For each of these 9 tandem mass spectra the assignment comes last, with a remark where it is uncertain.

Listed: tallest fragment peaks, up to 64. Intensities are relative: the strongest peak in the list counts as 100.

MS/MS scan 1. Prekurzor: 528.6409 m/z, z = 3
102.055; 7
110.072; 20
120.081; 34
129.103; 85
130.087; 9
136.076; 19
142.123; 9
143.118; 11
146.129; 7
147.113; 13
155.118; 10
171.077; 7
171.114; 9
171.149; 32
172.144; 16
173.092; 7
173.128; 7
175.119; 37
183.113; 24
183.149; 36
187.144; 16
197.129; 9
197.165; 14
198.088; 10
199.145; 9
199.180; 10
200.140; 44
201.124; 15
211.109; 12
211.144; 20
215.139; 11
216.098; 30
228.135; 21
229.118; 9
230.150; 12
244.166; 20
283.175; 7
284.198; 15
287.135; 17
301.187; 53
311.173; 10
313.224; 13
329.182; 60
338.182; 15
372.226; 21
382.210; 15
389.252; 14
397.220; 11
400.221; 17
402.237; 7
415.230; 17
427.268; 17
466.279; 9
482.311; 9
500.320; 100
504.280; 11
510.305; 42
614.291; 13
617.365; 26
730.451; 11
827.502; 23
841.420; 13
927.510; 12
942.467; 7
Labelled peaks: imm E (102.055); y1-H2O (129.103); y1-NH3 (130.087); y1 (147.113); a2 (171.149); b2 (199.145); y2 (244.166); y4 (402.237); y9 (927.510)
Interpretation: VVEVTKPIISDSAPK as its M+1 isotope
Est. probability: 0.70
Also possible: none of these (confidence 0.30)

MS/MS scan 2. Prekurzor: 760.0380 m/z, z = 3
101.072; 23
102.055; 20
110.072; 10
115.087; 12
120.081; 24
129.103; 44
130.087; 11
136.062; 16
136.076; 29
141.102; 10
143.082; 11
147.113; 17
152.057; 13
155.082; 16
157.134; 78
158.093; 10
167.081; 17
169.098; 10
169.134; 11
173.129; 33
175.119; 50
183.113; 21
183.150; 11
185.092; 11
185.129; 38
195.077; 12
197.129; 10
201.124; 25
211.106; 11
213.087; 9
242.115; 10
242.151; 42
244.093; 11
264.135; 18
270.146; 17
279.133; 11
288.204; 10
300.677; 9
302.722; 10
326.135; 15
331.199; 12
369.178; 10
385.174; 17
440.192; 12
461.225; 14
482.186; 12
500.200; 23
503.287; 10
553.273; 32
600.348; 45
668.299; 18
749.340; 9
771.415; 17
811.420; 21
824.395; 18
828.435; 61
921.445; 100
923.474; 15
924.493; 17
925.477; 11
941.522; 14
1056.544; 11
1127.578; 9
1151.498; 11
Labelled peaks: imm Q (101.072); imm E (102.055); a2 (157.134); y1-NH3 (158.093); y1 (175.119); b2 (185.129); internal PGS (242.115); y6++ (300.677); y6 (600.348); y8 (771.415); y9 (828.435); b9-H3PO4 (924.493); y10 (941.522); y11 (1056.544); y12 (1127.578)
Interpretation: AIES(ph)ARNSLQADIGGNPGSIAR as its M+1 isotope
Est. probability: 0.55
Also possible: AIESARNS(ph)LQADIGGNPGSIAR as its M+1 isotope (confidence 0.45)
Positional isomers that this scan does not fully resolve.
From protein: Uncharacterized protein (NCU07398, Q7S1L6)

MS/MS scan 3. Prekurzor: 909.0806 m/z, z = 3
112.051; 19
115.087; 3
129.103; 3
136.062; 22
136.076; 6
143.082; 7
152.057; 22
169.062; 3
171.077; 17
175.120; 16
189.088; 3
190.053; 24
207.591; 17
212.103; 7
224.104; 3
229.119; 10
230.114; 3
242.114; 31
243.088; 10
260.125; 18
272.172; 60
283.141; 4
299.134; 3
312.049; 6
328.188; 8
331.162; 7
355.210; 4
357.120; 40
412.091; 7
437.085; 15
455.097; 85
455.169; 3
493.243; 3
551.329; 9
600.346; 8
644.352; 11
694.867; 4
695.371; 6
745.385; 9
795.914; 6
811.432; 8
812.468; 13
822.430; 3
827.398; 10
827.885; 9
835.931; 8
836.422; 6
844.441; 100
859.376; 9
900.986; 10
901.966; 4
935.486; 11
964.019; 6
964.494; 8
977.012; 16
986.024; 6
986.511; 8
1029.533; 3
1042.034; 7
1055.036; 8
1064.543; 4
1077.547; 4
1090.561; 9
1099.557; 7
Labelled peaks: b2-H2O (171.077); y1 (175.120); b2 (189.088); internal SAA-H2O (212.103); internal SAA (230.114); b3-H2O (242.114); b3 (260.125); b4 (331.162); y6 (600.346); y13++ (644.352); y14++ (694.867); y14++ isotope (695.371); y15++ (745.385); y16++ (795.914); y17-NH3++ (835.931); y17++ (844.441); y18++ (900.986); y19-H3PO4++ (935.486); y20-H3PO4++ (986.024); y21-H3PO4++ (1029.533)
Interpretation: TSAAAS(ph)STS(ph)LPTTTTTNAGSRPVAGTR as its M+1 isotope
Est. probability: 0.75
Also possible: TSAAASS(ph)TS(ph)LPTTTTTNAGSRPVAGTR as its M+1 isotope (confidence 0.10); TSAAAS(ph)ST(ph)SLPTTTTTNAGSRPVAGTR as its M+1 isotope (confidence 0.10)
Positional isomers that this scan does not fully resolve.
From protein: Uncharacterized protein (NCU00666, Q7SHY6)

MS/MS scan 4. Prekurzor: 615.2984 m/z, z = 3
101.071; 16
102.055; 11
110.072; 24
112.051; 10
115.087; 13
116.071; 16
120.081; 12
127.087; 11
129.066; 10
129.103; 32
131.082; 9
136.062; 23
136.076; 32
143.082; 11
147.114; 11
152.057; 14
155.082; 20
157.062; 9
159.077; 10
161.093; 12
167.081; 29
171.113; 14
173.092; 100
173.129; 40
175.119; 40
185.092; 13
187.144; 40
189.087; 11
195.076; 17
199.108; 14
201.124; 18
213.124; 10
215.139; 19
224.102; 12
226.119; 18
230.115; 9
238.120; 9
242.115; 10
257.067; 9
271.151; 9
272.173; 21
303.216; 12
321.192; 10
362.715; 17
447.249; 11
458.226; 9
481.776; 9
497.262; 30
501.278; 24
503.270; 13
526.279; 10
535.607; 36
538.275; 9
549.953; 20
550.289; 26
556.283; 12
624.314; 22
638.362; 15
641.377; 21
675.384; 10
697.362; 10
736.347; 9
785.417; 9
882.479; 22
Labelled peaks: imm Q (101.071); y1 (175.119); b2 (271.151); y6++ (321.192); b5-H2O (538.275); b5 (556.283); y6 (641.377); y9 (882.479)
Interpretation: NRPTSPQT(ph)PGSPGALQR
Est. probability: 0.75
Also possible: none of these (confidence 0.25)

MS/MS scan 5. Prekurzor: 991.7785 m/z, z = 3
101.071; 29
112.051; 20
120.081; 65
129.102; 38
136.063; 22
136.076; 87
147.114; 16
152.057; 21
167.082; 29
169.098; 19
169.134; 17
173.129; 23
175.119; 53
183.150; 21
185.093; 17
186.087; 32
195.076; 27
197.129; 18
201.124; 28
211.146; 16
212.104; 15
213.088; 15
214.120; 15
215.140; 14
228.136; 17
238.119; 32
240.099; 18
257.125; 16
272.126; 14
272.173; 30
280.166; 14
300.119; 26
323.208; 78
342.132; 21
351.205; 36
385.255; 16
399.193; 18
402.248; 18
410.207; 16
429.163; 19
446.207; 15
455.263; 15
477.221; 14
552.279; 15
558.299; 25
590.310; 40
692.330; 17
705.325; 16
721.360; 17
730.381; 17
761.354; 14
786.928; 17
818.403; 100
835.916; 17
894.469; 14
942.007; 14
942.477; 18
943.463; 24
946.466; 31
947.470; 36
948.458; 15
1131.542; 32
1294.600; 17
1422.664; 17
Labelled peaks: imm Q (101.071); imm Y (136.076); b3-H3PO4 (238.119); internal QGA (257.125); internal PDE (342.132); b4-H3PO4 (351.205); y3 (402.248); internal PDES (429.163); internal PYGQ (446.207); y5 (590.310); b7-H3PO4 (692.330); y7 (818.403); y8 (946.466); y8 isotope (947.470); y10 (1131.542); y11 (1294.600); y13 (1422.664)
Interpretation: AS(ph)PLPDESPYGQVQGAYGQQPMGMNRI as its M+2 isotope
Est. probability: 0.75
Also possible: ASPLPDES(ph)PYGQVQGAYGQQPMGMNRI as its M+2 isotope (confidence 0.15); none of these (confidence 0.10)
Positional isomers that this scan does not fully resolve.
From protein: G-protein coupled receptors family 2 profile 2 domain-containing protein (NCU03253, Q7SEH4)

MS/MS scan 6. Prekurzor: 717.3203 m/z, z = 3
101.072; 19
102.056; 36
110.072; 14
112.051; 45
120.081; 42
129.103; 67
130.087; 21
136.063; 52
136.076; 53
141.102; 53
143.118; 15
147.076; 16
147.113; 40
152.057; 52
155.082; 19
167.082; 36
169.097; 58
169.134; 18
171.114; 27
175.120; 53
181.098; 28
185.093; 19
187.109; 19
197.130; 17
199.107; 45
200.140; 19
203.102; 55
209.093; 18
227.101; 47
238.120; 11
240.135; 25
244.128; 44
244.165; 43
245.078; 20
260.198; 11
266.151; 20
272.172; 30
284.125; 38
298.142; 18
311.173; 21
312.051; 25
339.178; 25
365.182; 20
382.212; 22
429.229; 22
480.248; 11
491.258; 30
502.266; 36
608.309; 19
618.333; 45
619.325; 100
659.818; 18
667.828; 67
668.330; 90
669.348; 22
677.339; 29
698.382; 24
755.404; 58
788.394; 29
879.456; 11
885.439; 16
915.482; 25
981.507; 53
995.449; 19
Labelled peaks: imm E (102.056); y1-H2O (129.103); y1-NH3 (130.087); y1 (147.113); b2-H2O (240.135); y2 (244.165); b5-NH3++ (284.125); y9 (915.482)
Interpretation: KEDNPPAS(ph)DEAPADTLSSPK as its M+1 isotope
Est. probability: 0.15
Also possible: KEDNPPASDEAPADTLSS(ph)PK as its M+1 isotope (confidence 0.15); KEDNPPASDEAPADTLS(ph)SPK as its M+1 isotope (confidence 0.05); none of these (confidence 0.65)
Positional isomers that this scan does not fully resolve.

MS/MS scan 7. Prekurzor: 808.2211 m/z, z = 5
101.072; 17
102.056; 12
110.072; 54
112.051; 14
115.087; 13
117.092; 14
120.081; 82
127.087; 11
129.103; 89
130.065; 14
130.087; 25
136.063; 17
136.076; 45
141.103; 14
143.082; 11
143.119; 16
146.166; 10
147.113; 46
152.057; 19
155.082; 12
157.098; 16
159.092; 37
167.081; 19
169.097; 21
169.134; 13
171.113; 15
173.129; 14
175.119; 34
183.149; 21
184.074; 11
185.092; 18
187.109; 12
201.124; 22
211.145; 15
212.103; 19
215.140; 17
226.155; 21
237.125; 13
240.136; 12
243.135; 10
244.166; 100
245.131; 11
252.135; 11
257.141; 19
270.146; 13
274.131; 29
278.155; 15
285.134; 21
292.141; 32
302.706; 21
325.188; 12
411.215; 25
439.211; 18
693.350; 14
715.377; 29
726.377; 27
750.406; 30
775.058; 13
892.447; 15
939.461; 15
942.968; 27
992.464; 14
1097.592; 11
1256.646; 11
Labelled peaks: imm Q (101.072); imm H (110.072); y1-H2O (129.103); y1-NH3 (130.087); a2 (141.103); y1 (147.113); imm W (159.092); b2 (169.097); y2-H2O (226.155); b3 (240.136); y2 (244.166); internal PAT-H2O (252.135); internal PAT (270.146); internal LNP (325.188); b8 (726.377); y14++ (750.406); b10-H2O (892.447); y10 (1097.592)
Interpretation: APATTVGQPSLNPLSRPVPIDGSVT(ph)PPAHPTADGLWIPK as its M+2 isotope
Est. probability: 0.25
Also possible: APATTVGQPS(ph)LNPLSRPVPIDGSVTPPAHPTADGLWIPK as its M+2 isotope (confidence 0.15); APATTVGQPSLNPLSRPVPIDGS(ph)VTPPAHPTADGLWIPK as its M+2 isotope (confidence 0.10); APATTVGQPSLNPLS(ph)RPVPIDGSVTPPAHPTADGLWIPK as its M+2 isotope (confidence 0.05); none of these (confidence 0.45)
Positional isomers that this scan does not fully resolve.

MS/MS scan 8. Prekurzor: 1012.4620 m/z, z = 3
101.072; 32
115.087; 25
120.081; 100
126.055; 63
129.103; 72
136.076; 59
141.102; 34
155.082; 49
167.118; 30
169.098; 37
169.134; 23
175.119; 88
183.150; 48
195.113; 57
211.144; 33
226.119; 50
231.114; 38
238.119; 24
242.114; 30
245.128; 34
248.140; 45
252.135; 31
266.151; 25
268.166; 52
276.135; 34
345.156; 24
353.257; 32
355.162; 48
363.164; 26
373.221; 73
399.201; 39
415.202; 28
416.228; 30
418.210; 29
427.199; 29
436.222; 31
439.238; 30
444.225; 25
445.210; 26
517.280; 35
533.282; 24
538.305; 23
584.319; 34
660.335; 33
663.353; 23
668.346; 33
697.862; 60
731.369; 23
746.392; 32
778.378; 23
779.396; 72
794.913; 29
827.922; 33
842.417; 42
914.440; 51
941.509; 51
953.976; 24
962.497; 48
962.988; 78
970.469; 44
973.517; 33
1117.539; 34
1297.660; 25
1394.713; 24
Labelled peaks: imm F (120.081); a2 (141.102); b2 (169.098); y1 (175.119); internal APG (226.119); b3-H3PO4 (238.119); internal GSP (242.114); internal PAP (266.151); internal FGA (276.135); internal APGE (355.162); y4-NH3 (399.201); y4 (416.228); internal PPPF (439.238); internal PPPFV (538.305); y6 (584.319); y17++ (779.396); y18++ (827.922); y10 (842.417); y12 (970.469); y13 (1117.539)
Interpretation: APS(ph)PAPGEGTGT(ph)PVPPPFVFGAGGGSPAPSGR as its M+2 isotope
Est. probability: 0.70
Also possible: APS(ph)PAPGEGT(ph)GTPVPPPFVFGAGGGSPAPSGR as its M+2 isotope (confidence 0.10); APSPAPGEGT(ph)GT(ph)PVPPPFVFGAGGGSPAPSGR as its M+2 isotope (confidence 0.05)
Positional isomers that this scan does not fully resolve.
From protein: Chromatin remodeling complex subunit (arp-8, Q7SBR8)

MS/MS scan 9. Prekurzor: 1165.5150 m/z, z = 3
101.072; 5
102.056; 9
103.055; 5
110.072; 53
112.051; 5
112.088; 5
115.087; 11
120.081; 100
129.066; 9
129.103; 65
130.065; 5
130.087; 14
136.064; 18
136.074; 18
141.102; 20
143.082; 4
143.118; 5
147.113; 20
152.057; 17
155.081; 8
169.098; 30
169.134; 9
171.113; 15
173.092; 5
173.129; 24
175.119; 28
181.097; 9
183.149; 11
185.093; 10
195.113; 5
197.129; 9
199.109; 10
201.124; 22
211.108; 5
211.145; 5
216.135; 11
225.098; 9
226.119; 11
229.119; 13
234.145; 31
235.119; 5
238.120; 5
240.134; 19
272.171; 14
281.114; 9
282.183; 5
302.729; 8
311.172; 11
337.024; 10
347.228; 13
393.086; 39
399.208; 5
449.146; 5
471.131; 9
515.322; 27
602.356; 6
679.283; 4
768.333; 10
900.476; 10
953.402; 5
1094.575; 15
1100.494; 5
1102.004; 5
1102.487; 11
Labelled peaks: imm H (110.072); imm F (120.081); y1-H2O (129.103); y1-NH3 (130.087); y1 (147.113); y4-NH3++ (201.124); y2-H2O (216.135); y2 (234.145); internal PAL (282.183); y3 (347.228); internal S(ph)PPS (449.146); y5 (515.322); y6 (602.356); b7-H2O (679.283); b8 (768.333); y10-H3PO4 (900.476); b10 (953.402); y12-H3PO4 (1094.575); b11 (1100.494); b23-H3PO4++ (1102.004)
Interpretation: GNDSVSHANAFSLLADAGDHPGS(ph)PPSAS(ph)ASPALSK as its M+2 isotope
Est. probability: 0.30
Also possible: GNDSVSHANAFSLLADAGDHPGS(ph)PPS(ph)ASASPALSK as its M+2 isotope (confidence 0.20); GNDSVSHANAFS(ph)LLADAGDHPGSPPSAS(ph)ASPALSK as its M+2 isotope (confidence 0.15); GNDSVSHANAFS(ph)LLADAGDHPGSPPS(ph)ASASPALSK as its M+2 isotope (confidence 0.10); none of these (confidence 0.25)
Positional isomers that this scan does not fully resolve.

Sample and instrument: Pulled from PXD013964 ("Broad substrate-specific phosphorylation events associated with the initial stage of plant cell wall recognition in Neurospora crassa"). Species: Neurospora crassa. Proteolysis was carried out with trypsin. Run on Q Exactive.